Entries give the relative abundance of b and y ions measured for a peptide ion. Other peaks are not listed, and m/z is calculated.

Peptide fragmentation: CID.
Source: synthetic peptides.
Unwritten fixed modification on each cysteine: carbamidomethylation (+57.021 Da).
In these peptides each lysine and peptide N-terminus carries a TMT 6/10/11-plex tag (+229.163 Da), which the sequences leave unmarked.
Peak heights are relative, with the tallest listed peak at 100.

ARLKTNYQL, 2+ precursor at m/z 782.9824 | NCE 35
457.31 2 b2
464.33 3 b4(2+)
514.85 2 b5(2+)
571.87 15 b6(2+)
632.88 2 y8(2+)
638.31 1 y5
653.41 20 b7(2+)
717.44 100 b8(2+)
927.65 2 b4
995.57 3 y6
1108.66 4 y7
1142.74 2 b6
1305.80 3 b7

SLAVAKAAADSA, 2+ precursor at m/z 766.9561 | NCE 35
317.20 3 b1
430.29 4 b2
431.75 1 y7(2+)
501.32 9 b3
514.85 12 b6(2+)
550.37 14 b7(2+)
585.88 12 b8(2+)
600.39 7 b4
621.40 15 b9(2+)
671.43 5 b5
678.92 100 b10(2+)
722.43 13 b11(2+)
862.48 3 y7
933.52 7 y8
1028.69 1 b6
1032.59 4 y9
1103.63 4 y10
1216.71 2 y11

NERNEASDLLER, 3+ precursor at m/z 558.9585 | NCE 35
175.12 7 y1
304.16 2 y2
315.18 8 b3(2+)
344.21 3 b1
372.20 6 b4(2+)
417.25 5 y3
436.72 20 b5(2+)
466.74 2 y8(2+)
472.24 6 b6(2+)
473.26 13 b2
515.76 6 b7(2+)
523.76 5 y9(2+)
530.33 54 y4
573.27 100 b8(2+)
601.81 9 y10(2+)
629.36 23 b3
645.36 6 y5
666.33 3 y11(2+)
686.36 34 b10(2+)
732.39 12 y6
743.40 3 b4
750.88 64 b11(2+)
803.43 14 y7
932.47 3 y8
1046.51 2 y9

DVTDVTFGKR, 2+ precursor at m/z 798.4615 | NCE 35
345.20 20 b1
444.27 9 b2
468.80 31 y6(2+)
526.31 3 y7(2+)
532.38 3 y2
545.31 9 b3
576.83 3 y8(2+)
589.40 8 y3
626.37 82 y9(2+)
660.34 100 b4
711.41 18 b9(2+)
736.47 9 y4
759.41 15 b5
837.51 15 y5
860.46 6 b6
936.58 92 y6
1007.52 4 b7
1051.61 14 y7
1064.55 3 b8
1152.66 18 y8
1251.73 13 y9
1421.80 16 b9

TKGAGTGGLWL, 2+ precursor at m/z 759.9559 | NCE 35
318.18 3 y2
331.22 2 b1
437.28 2 b5(2+)
487.81 6 b6(2+)
488.29 4 y4
516.32 11 b7(2+)
545.31 52 y5
601.37 100 b9(2+)
688.48 3 b2
694.41 92 b10(2+)
703.38 17 y7
745.50 2 b3
816.53 6 b4
831.44 1 y9
873.56 3 b5
974.60 4 b6
1031.62 2 b7
1088.65 6 b8
1188.69 2 y10
1201.73 17 b9